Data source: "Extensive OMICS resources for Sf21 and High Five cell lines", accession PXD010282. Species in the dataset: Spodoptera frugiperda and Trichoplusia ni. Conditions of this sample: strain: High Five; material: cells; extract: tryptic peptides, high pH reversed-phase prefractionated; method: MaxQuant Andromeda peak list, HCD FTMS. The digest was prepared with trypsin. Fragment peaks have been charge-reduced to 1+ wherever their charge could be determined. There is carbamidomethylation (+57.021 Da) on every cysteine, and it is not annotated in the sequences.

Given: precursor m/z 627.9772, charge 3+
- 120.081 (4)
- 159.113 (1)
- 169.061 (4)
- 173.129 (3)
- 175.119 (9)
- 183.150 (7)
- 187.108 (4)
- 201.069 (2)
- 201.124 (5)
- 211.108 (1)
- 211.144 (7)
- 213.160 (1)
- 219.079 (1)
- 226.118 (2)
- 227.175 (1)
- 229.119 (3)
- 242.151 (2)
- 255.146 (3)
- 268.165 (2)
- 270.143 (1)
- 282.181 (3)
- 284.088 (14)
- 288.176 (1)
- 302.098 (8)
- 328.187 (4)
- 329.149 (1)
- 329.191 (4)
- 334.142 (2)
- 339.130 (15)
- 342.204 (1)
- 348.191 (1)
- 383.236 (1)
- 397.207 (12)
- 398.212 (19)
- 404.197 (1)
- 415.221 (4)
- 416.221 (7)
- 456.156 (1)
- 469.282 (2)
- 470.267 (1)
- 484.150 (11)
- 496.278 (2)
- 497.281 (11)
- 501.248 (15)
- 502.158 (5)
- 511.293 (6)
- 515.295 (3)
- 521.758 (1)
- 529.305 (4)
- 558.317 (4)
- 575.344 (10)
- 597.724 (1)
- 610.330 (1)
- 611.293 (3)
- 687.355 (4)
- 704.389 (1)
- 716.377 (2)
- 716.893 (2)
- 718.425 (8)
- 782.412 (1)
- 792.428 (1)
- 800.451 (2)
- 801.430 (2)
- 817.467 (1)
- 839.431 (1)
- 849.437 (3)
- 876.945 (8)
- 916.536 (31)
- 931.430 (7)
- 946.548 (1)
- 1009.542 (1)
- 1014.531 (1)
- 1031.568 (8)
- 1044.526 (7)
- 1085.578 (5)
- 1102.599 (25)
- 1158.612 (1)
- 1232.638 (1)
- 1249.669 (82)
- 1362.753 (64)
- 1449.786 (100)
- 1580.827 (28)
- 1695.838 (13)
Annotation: 175.12 = y1 +R | 575.34 = y4 +PFR | 288.18 = y4++ | 704.39 = y5 +E | 817.47 = y6 +L | 916.54 = y7 +V | 1031.57 = y8 +D | 1102.60 = y9 +A | 1249.67 = y10 +F | 1362.75 = y11 +L | 1449.79 = y12 +S | 1580.83 = y13 +M | 1695.84 = y14 +D | 876.95 = y15++ +G | 302.10 = b3 +EGD | 558.32 = y4-NH3 | 687.36 = y5-NH3 | 800.45 = y6-NH3 | 1014.53 = y8-NH3 | 1085.58 = y9-NH3 | 1232.64 = y10-NH3 | 716.89 = y12-NH3++ | 782.41 = y13-NH3++ | 839.43 = y14-H2O++ | 169.06 = b2-H2O | 284.09 = b3-H2O | 502.16 = b5-H2O | 173.13 = internal-SL-CO | 201.07 = internal-MS-H2O | 201.12 = internal-SL | 213.16 = internal-VL | 219.08 = internal-MS | 328.19 = internal-DVL | 334.14 = internal-FAD | 342.20 = internal-VLE | 348.19 = internal-SLF | 120.08 = immonium F
Candidate sequences:
1. EGDMSLFADVLEPFRR 99%
Chemical formula: C83H128N22O26S; Calculated monoisotopic mass: 1880.9091 Da; Cleavages seen: 13 of 15; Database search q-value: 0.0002; Protein: Mitotic spindle assembly checkpoint protein MAD1 (LOC113504159, A0A7E5WPQ0); Residues: 4-19; Observed mass: 1880.910 Da